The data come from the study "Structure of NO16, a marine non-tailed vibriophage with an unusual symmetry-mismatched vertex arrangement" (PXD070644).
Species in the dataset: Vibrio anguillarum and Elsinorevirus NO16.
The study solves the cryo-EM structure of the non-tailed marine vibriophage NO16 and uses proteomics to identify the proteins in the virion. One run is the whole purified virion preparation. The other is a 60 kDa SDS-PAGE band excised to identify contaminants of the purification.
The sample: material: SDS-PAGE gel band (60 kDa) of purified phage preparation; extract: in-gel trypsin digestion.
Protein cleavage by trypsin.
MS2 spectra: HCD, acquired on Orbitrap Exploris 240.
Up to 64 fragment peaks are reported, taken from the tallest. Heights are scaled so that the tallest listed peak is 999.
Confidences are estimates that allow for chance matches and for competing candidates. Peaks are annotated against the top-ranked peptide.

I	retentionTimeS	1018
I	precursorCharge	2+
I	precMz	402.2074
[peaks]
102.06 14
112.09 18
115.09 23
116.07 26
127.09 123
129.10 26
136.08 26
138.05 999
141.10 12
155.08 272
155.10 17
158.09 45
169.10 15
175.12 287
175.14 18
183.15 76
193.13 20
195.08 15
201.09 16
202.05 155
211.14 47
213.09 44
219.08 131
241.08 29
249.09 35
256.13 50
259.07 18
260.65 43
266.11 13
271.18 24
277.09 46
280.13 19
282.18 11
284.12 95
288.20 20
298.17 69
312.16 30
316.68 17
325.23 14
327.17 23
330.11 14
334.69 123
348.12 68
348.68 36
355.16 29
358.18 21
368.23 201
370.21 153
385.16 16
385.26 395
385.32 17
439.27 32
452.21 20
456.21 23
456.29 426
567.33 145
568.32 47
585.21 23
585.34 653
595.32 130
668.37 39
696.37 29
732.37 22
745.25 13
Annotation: 175.12 (y1 +R) | 288.20 (y2 +I) | 385.26 (y3 +P) | 456.29 (y4 +A) | 585.34 (y5 +E) | 732.37 (y6 +M[+15.9949]) | 219.08 (b2 +AM[+15.9949]) | 348.12 (b3 +E) | 158.09 (y1-NH3) | 271.18 (y2-NH3) | 368.23 (y3-NH3) | 439.27 (y4-NH3) | 567.33 (y5-H2O) | 668.37 (y6-CH4SO) | 358.18 (y6-NH3 2+) | 155.08 (b2-CH4SO) | 284.12 (b3-CH4SO) | 330.11 (b3-H2O) | 355.16 (b4-CH4SO) | 452.21 (b5-CH4SO) | 370.21 (precursor-CH4SO 2+) | 141.10 (int AP-CO) | 169.10 (int AP) | 183.15 (int PI-CO) | 201.09 (int EA) | 211.14 (int PI) | 249.09 (int M[+15.9949]E-CO) | 259.07 (int M[+15.9949]E-H2O) | 277.09 (int M[+15.9949]E) | 282.18 (int API) | 102.06 (imm E) | 112.09 (imm R-NH3)
Likeliest peptide: AM[+15.9949]EAPIR
Confidence: firm
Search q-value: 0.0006; Organism: Vibrio anguillarum; Precursor neutral mass: 802.400 Da